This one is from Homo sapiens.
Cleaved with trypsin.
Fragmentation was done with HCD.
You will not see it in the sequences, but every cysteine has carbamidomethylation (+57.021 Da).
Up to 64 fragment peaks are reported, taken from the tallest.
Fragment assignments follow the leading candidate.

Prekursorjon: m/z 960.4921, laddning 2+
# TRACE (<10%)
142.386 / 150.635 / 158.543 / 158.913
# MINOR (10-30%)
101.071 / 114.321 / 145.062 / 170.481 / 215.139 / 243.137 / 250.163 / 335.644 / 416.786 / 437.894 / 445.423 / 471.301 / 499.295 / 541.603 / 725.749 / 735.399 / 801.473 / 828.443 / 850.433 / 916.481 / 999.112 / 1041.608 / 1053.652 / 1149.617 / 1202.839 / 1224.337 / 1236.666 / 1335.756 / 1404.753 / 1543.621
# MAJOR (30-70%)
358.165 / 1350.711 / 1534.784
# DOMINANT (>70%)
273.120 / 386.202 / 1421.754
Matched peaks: 735.399 y6, 850.433 y7, 1534.784 y13, 145.062 b2, 273.120 b3, 386.202 b4, 499.295 b5, 101.071 imm Q
Matches:
* SGQLIANSIWDSVMRDK: 90%
Modified residues: none
Precursor error: +6.5 ppm
Share of listed intensity explained: 37%
Cleavages seen: 6 of 16
Taxon: Homo sapiens
Order taken from the database: S1-G2, A6-W10, S12-K17